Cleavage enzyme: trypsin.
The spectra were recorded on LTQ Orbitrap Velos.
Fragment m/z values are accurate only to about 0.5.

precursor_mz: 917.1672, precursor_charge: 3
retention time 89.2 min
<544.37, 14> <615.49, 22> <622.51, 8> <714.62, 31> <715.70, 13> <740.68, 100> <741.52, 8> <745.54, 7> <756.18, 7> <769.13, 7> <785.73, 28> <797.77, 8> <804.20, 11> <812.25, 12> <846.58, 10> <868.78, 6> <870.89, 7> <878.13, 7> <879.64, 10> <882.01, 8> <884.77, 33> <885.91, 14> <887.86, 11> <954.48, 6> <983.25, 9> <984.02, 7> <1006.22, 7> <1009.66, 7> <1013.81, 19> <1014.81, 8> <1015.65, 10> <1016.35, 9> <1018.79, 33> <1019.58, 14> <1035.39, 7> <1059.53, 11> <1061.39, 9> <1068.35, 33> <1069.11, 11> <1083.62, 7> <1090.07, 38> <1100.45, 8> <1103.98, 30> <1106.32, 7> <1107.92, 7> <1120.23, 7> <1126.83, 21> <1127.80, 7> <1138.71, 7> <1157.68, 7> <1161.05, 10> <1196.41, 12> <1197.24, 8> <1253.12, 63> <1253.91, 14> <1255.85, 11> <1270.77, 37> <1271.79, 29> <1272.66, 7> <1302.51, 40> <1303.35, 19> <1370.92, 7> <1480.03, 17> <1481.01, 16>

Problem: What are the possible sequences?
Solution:
* AVKNAIEDGC[Carbamidomethyl]VIPGAGALEVAVANALVK - 0.99

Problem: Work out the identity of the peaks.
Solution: {"y16++": 740.68, "b26++": 1253.12, "b27++": 1302.51, "b12": 1270.77, "b22++": 1068.35, "y9": 884.77, "b21++": 1018.79, "y7": 714.62, "b23++": 1103.98, "b12 isotope": 1271.79, "y8": 785.73, "y6": 615.49, "y11": 1126.83, "y10": 1013.81, "y16": 1480.03, "y16 isotope": 1481.01, "y5": 544.37, "y9 isotope": 885.91, "y7 isotope": 715.70, "b25++": 1196.41, "y18++": 846.58, "b24++": 1161.05, "b20++": 983.25, "y10 isotope": 1014.81, "b21-H2O++": 1009.66, "b11": 1157.68, "y11 isotope": 1127.80}